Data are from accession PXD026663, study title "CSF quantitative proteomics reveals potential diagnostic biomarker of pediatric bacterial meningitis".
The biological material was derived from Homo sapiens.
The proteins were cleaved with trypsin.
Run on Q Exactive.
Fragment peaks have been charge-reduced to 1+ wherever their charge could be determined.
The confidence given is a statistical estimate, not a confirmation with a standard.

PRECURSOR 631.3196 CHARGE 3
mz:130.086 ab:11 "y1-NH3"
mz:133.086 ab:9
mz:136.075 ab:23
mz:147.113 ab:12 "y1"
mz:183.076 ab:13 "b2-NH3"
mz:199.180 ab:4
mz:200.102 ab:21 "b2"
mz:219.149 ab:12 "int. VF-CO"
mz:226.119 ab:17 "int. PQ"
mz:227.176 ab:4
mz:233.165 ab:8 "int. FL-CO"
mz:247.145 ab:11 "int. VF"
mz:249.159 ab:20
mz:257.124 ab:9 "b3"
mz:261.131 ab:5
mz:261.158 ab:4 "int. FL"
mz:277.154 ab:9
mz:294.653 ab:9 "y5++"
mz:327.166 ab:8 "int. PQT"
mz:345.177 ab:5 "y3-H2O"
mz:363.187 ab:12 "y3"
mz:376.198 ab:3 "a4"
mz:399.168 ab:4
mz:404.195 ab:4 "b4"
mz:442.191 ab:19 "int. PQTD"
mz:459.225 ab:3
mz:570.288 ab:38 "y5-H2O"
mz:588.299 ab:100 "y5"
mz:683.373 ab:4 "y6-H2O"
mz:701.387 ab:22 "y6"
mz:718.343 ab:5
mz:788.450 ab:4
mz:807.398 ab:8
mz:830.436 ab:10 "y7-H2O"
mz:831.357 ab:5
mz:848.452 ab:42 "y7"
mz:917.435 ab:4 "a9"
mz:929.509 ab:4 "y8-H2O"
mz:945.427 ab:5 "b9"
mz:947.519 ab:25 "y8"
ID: AQGFTED[-18.0106]TIVFLPQTDK
Certainty: 40%
Not ruled out: AQGFTEDT[-18.0106]IVFLPQTDK, probability 20%; AQGFT[-18.0106]EDTIVFLPQTDK, probability 20%; AQGFTE[-18.0106]DTIVFLPQTDK, probability 15%
From protein: Prostaglandin-H2 D-isomerase (PTGDS, P41222)
Organism: Homo sapiens
Neutral mass: 1890.937 Da